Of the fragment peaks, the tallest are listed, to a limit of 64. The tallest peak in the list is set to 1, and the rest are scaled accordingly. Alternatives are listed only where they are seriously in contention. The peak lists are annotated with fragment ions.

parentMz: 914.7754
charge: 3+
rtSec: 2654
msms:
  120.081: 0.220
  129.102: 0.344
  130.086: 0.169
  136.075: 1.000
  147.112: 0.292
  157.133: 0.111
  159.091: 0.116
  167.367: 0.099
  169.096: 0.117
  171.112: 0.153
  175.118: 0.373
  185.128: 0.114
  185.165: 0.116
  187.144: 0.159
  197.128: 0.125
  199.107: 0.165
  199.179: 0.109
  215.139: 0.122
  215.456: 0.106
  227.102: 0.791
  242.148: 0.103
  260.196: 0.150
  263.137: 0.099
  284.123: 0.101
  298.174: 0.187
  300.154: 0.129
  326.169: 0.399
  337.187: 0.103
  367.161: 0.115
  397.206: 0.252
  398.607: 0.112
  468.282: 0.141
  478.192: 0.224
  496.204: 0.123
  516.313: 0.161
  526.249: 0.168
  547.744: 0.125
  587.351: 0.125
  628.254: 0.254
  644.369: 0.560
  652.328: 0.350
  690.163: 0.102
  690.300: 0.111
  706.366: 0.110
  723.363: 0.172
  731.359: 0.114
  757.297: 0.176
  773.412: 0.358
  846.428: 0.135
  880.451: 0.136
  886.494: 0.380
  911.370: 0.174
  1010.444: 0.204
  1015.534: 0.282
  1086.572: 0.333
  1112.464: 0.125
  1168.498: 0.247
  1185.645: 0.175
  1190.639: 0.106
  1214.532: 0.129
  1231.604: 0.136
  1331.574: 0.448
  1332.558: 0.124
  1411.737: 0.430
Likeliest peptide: unassigned
Neutral mass: 2741.304 Da

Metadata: Proteolytic enzyme: trypsin.